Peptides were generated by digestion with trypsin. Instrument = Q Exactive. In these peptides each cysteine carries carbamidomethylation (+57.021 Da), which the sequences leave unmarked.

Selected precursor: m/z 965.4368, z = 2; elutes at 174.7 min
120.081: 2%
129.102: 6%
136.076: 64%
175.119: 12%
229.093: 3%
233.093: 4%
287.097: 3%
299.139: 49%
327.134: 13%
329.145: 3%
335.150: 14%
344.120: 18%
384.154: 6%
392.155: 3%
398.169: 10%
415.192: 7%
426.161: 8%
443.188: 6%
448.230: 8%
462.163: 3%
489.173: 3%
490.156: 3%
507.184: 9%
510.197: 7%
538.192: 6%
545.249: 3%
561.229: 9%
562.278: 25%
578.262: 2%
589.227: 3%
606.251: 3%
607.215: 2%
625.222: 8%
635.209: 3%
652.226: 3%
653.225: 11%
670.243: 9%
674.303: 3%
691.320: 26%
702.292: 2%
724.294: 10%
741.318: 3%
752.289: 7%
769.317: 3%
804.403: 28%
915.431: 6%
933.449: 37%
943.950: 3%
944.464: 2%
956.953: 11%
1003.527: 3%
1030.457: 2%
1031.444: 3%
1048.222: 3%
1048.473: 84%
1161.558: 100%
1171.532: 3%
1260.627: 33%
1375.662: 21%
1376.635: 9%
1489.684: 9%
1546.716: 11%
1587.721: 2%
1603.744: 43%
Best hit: YYGGNDVIDEIENLCR (0.99)
Modified residues: only the fixed ones
Elemental formula: C82H124N22O30S
Intensity explained: 81%
Bond coverage: 14 of 15
Order not shown by the fragments: none
Peak identities:
imm(Y)	136.076
y1	175.119
internal GGN	229.093
internal GND	287.097
a2	299.139
b2	327.134
internal NDV	329.145
y2	335.150
internal GGND	344.120
b3	384.154
internal YGGN	392.155
y3	448.230
b5-NH3	538.192
y4-NH3	545.249
y4	562.278
b6-NH3	653.225
b6	670.243
y5	691.320
a7	741.318
b7-NH3	752.289
b7	769.317
y6	804.403
y7-H2O	915.431
y7	933.449
y8-H2O	1030.457
y8-NH3	1031.444
y8	1048.473
y9	1161.558
y10	1260.627
y11	1375.662
y12	1489.684
y13	1546.716
y14	1603.744